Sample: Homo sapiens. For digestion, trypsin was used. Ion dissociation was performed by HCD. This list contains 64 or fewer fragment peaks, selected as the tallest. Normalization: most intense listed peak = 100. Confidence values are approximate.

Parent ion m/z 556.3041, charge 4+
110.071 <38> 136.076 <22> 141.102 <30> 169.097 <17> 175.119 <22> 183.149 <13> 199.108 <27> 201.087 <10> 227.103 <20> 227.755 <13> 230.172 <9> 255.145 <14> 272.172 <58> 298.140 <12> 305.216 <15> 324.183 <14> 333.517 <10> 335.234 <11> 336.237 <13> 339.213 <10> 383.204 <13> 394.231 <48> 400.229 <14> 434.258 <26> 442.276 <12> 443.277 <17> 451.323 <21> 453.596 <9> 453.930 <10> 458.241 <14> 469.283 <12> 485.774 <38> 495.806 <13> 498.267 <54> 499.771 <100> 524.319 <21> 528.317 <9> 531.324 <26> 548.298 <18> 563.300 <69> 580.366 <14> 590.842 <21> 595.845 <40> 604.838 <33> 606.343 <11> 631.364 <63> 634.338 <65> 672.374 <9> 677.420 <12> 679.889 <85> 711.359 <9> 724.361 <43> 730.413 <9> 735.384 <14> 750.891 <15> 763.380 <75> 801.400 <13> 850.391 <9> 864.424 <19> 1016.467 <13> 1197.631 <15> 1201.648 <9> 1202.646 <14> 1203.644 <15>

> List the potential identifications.
(+304.21)-EEAETPAEATGK(+304.21)PQR (highly likely, 95%)

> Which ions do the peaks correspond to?
y1 at 175.12; PAE internal at 298.14; cleaved tag at 305.22; y3-NH3 at 383.20; y3 at 400.23; b1 at 434.26; y10³⁺ at 453.60; y10³⁺ M+1 at 453.93; y6²⁺ at 495.81; y7²⁺ at 531.32; b2 at 563.30; y8²⁺ at 595.85; a3 at 606.34; y9²⁺ at 631.36; b3 at 634.34; y10²⁺ at 679.89; y11²⁺ at 730.41; a4 at 735.38; b4 at 763.38; b5 at 864.42

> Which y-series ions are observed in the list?
y1, y3, y6, y7, y8, y9, y10 and y11.